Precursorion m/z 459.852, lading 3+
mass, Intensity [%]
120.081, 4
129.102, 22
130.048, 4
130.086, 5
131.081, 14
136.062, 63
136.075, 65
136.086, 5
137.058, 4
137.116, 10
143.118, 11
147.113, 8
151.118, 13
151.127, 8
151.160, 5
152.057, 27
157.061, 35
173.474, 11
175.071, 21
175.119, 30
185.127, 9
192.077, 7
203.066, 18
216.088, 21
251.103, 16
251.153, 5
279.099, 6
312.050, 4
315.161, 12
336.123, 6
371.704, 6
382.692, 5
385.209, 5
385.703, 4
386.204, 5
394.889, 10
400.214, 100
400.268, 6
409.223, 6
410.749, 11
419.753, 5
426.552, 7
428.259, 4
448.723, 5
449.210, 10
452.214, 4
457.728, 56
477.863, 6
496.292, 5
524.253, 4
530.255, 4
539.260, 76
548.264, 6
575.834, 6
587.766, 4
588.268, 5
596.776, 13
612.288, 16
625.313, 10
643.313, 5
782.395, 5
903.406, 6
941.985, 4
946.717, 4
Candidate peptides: {"SDYDGIGS[Phospho]RGDR": 0.99}
Modifications: phosphorylation on S8; Formula: C51H81N18O25P; Calculated monoisotopic mass: 1376.5358 Da; Measured neutral mass: 1376.534 Da; Stretches of unproven order: S1-D2, Y3-D4, G5-D11
Peak identities: 175.12 -> y1+; 449.21 -> y8++; 588.27 -> y10++; 203.07 -> b2+; 137.06 -> y2-NH3++; 315.16 -> y6-H3PO4++; 371.70 -> y7-H3PO4++; 400.21 -> y8-H3PO4++; 457.73 -> y9-H3PO4++; 539.26 -> y10-H3PO4++; 596.78 -> y11-H3PO4++; 175.07 -> a2+; 251.10 -> internal DY-CO; 279.10 -> internal DY; 336.12 -> internal YDG; 136.08 -> Imm-Y

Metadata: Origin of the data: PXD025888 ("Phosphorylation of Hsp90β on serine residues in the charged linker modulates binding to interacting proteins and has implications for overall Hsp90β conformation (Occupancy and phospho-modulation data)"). Organism: Homo sapiens. Acquired on Orbitrap Fusion.